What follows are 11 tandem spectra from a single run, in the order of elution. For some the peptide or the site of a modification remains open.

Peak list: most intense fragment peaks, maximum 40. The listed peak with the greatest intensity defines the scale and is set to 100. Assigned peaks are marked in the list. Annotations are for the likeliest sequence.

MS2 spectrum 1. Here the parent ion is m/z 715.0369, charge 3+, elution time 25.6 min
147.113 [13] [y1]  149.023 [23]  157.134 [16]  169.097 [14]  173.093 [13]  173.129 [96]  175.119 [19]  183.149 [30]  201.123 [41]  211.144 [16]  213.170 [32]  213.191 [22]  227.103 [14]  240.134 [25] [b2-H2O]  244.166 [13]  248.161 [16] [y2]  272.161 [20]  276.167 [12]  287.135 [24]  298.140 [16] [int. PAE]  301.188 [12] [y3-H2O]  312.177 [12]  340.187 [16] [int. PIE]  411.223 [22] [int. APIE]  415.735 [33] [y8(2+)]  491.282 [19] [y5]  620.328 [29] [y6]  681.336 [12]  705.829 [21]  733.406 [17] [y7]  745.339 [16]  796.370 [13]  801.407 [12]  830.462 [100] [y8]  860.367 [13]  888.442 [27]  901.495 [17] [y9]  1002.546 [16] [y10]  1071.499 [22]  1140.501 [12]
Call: EKKPAEQAEETAPIEATATK with an M+1 precursor, 90%

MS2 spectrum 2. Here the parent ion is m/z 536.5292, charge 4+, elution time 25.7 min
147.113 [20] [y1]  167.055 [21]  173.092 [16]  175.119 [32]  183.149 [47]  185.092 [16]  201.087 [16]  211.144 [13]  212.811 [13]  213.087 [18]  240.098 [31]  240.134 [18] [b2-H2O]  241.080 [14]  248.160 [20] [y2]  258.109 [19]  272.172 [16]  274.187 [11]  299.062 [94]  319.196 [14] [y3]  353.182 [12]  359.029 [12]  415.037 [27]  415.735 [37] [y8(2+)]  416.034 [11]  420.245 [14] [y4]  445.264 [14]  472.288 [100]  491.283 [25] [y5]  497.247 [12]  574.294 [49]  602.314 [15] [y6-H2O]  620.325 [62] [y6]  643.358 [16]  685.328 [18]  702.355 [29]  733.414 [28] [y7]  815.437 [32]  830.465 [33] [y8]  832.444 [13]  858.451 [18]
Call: EKKPAEQAEETAPIEATATK with an M+1 precursor, 90%

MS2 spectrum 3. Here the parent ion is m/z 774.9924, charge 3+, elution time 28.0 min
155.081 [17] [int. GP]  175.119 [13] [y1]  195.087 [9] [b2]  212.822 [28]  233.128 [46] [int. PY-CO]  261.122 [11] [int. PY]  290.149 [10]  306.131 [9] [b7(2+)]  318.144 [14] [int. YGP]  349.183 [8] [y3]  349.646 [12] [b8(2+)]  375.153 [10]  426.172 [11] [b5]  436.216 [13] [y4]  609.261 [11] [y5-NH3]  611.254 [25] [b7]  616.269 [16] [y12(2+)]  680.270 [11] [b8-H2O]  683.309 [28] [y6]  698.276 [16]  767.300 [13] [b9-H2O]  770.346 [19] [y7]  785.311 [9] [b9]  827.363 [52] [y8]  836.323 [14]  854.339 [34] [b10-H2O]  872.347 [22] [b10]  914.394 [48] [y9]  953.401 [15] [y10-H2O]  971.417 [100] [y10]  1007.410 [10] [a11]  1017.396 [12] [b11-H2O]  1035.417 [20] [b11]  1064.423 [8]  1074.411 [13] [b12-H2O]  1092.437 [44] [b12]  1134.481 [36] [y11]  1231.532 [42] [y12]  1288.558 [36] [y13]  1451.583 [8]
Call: HGSGSGQSSSYGPYGSGSGW(kyn)SSSR, 90%

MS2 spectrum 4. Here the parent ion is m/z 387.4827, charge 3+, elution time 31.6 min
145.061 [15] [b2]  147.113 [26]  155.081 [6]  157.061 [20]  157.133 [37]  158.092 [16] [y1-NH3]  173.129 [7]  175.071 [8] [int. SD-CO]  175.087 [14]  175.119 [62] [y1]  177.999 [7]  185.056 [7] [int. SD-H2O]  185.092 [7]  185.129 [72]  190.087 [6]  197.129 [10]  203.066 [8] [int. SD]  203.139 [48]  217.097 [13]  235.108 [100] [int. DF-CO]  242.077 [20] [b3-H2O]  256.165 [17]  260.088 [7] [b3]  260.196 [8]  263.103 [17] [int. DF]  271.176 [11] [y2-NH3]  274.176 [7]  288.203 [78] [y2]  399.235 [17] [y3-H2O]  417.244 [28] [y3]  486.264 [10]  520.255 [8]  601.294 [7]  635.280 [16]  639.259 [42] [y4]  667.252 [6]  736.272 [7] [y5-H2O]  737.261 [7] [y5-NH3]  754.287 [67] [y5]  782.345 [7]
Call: GSDFDC(cys)ELR, 90%

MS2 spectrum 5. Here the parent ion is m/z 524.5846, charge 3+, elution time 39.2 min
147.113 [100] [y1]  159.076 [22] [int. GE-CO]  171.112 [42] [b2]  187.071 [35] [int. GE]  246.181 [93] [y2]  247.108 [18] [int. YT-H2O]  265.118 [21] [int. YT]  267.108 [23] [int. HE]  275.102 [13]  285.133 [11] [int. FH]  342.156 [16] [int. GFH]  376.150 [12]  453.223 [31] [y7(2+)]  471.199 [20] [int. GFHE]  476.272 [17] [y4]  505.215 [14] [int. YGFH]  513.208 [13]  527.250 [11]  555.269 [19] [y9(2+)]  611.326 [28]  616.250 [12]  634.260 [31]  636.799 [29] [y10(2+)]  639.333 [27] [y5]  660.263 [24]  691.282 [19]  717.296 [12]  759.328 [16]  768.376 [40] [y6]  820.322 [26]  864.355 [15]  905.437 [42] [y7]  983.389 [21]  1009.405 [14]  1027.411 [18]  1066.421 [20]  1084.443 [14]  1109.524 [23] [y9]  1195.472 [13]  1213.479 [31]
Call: LGEYGFHEYTEVK, 99%

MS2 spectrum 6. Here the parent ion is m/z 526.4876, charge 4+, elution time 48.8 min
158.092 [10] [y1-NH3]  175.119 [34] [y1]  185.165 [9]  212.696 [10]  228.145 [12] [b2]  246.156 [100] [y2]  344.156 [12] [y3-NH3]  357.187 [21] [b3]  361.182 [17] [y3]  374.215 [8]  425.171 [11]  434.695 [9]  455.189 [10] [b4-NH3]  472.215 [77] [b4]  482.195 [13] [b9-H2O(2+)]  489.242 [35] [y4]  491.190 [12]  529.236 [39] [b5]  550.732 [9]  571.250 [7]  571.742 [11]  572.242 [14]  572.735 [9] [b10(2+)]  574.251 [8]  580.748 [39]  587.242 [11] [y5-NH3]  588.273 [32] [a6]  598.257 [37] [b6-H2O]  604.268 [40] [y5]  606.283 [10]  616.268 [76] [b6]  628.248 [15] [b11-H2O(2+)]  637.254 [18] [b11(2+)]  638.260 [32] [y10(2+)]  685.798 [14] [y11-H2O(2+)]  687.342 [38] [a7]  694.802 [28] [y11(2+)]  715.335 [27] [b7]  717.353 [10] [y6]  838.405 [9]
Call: RAEDGSVIDYELIDQDAR, carrying a calcium ion in place of two protons (+37.947 Da) at an undetermined site, 90%

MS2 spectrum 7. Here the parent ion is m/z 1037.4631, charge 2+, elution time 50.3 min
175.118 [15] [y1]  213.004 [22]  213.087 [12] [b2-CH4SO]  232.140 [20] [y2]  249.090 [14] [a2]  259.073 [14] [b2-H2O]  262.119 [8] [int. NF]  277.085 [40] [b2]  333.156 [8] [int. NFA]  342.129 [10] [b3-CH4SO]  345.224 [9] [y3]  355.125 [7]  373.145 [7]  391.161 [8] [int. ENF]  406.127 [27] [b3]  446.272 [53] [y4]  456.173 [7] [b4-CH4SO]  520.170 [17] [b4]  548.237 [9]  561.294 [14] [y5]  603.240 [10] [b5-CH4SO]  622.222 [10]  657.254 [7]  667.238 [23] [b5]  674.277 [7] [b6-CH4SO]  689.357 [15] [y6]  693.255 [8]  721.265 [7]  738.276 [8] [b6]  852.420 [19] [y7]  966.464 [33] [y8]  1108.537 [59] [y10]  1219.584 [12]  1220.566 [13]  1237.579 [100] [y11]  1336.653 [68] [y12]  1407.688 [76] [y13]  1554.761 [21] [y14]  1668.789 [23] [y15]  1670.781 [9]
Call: M(ox)EENFAVEAANYQDTIGR, 99%

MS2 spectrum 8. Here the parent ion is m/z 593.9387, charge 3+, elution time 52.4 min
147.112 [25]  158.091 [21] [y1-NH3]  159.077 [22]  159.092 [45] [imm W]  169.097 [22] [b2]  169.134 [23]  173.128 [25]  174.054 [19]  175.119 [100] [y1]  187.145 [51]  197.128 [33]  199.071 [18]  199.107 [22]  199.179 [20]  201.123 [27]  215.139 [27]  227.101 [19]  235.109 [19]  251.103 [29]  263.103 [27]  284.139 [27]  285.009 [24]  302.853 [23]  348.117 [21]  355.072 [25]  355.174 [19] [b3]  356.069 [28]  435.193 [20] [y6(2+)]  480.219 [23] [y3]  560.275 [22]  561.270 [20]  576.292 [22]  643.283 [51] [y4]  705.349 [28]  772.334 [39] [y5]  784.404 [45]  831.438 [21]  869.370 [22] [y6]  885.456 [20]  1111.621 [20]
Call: APWIEQEGPEYW(kyn)DR, 90%

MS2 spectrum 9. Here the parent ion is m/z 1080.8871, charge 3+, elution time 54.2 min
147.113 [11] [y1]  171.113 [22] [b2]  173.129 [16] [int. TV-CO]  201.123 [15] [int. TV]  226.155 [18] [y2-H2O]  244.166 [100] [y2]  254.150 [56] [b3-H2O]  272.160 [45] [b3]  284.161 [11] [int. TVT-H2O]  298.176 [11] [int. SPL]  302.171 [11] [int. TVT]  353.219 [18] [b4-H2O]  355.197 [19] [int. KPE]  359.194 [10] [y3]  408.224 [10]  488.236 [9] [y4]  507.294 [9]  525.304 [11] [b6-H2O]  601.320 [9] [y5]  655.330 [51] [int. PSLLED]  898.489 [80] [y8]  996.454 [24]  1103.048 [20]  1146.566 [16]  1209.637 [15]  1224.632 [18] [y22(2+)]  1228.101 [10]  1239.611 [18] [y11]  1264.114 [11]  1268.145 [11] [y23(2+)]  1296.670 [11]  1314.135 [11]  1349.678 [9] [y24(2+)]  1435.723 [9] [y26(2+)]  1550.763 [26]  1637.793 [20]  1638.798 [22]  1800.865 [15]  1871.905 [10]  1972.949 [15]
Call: GITVTAYSPLGSPDRPW(kyn)AKPEDPSLLEDPK, 35%

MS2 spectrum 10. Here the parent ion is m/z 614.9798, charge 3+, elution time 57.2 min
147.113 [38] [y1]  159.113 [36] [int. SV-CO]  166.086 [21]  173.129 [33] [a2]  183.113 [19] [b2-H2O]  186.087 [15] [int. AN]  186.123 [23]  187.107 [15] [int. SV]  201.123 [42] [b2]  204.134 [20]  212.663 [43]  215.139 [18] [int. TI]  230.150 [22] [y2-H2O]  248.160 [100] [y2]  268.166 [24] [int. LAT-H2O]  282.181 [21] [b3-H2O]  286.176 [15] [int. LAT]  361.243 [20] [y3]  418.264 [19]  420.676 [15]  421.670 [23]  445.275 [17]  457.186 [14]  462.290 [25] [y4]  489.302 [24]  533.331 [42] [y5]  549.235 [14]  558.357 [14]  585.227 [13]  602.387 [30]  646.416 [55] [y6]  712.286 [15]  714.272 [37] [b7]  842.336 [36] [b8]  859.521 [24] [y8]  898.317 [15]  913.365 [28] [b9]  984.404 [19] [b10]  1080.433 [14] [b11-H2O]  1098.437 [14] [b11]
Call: ISVM(ox)GGEQAANVLATITK, carrying an aluminium ion in place of three protons (+23.958 Da) at an undetermined site, 90%

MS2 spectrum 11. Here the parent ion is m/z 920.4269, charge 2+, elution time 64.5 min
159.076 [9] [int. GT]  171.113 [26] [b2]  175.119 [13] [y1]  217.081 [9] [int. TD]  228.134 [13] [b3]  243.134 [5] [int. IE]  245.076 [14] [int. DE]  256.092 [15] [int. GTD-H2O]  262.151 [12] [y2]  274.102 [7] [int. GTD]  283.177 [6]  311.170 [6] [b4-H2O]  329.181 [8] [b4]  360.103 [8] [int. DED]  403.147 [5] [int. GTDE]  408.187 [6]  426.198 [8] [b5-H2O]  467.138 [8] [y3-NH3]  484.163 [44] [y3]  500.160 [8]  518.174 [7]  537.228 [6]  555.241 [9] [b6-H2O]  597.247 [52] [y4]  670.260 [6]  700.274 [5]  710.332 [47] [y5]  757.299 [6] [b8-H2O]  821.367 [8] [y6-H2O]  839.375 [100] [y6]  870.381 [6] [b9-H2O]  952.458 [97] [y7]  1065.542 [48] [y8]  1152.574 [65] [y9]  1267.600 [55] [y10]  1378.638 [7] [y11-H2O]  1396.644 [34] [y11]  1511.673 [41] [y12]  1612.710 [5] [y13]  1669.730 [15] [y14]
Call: GLGTDEDSLIEIIC(cys)SR, 90%

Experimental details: In terms of species, the sample is from Homo sapiens. The sample: strain: A549; material: cells; extract: streptavidin pull-down of biotinylated proteins. Proteins were digested with trypsin. Instrument and fragmentation method: Q Exactive HF, HCD.